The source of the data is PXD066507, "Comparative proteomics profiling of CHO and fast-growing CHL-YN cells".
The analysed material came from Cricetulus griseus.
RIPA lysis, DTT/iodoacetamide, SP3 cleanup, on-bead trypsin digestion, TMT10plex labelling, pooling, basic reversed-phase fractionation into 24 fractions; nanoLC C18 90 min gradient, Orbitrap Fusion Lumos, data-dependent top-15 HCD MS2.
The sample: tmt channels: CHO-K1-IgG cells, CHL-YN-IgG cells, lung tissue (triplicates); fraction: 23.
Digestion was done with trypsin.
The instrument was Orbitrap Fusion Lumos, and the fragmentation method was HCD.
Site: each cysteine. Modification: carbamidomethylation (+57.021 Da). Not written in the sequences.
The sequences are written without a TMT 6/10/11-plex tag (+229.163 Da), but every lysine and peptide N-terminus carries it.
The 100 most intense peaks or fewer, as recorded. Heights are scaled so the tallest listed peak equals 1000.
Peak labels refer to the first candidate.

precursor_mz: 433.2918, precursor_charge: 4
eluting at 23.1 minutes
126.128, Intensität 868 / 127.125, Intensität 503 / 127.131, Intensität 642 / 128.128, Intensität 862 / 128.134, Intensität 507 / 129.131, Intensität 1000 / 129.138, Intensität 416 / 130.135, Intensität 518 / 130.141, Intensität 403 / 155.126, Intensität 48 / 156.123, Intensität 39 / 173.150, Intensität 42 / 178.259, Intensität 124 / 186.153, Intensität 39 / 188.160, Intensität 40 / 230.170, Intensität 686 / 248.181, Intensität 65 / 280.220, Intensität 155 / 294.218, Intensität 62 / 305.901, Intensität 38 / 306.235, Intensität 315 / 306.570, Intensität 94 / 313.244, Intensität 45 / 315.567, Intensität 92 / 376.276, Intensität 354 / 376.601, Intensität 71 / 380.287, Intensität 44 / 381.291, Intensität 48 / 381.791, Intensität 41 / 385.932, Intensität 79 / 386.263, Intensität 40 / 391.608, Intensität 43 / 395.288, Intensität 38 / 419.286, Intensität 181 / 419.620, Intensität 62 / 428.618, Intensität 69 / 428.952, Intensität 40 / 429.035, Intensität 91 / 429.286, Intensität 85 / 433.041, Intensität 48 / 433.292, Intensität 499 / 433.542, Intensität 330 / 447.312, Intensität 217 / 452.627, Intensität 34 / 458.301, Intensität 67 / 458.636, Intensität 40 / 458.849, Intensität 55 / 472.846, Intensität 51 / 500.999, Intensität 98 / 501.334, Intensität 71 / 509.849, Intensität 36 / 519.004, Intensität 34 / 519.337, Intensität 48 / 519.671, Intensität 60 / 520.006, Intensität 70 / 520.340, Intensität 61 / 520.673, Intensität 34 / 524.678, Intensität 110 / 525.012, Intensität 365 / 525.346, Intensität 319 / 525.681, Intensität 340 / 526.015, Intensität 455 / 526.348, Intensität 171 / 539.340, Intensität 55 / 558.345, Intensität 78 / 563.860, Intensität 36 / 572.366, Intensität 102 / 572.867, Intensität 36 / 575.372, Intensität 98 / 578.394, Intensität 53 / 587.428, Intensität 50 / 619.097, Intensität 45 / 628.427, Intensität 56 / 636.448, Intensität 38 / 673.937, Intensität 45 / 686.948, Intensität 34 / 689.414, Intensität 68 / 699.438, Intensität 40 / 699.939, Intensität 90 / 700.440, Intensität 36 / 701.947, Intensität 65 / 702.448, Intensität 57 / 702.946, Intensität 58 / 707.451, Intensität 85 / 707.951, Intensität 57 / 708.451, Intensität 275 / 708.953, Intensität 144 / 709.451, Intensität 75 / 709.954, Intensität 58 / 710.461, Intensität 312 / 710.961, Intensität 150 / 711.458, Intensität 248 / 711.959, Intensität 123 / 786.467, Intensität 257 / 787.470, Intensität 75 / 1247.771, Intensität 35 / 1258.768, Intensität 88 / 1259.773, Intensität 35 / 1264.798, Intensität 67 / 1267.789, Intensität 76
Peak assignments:
- 376.276: y1
- 447.312: y2
- 575.372: y3
- 689.414: y4
- 786.467: y5
- 572.366: y6^2
- 587.428: b1
- 294.218: b1^2
- 472.846: b2^2
- 315.567: b2^3
- 578.394: b4^2
- 385.932: b4^3
- 428.618: b5^3
- 558.345: y3-NH3
- 429.035: prec-NH3^4
- 433.292: prec^4
- 230.170: cleaved tag
- 126.128: tag reporter
- 127.125: tag reporter
- 127.131: tag reporter
- 128.128: tag reporter
- 128.134: tag reporter
- 129.131: tag reporter
- 129.138: tag reporter
- 130.135: tag reporter
- 130.141: tag reporter
- 428.952: b5^3 iso1
- 429.286: prec-NH3^4 iso1
- 433.542: prec^4 iso1
- 572.867: y6^2 iso1
- 787.470: y5 iso1
Putative IDs:
1. KKPNQAK (99%)
Chemical formula: C67[13C]16H144N16[15N]4O18
Backbone bonds with an ion: 6 of 6
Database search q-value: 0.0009
Protein match: ADP-ribosylation factor GTPase-activating protein 3 (Arfgap3, G3HXT1)
Species: Cricetulus griseus
Measured neutral mass: 1729.138 Da
Residues the ladder does not order: none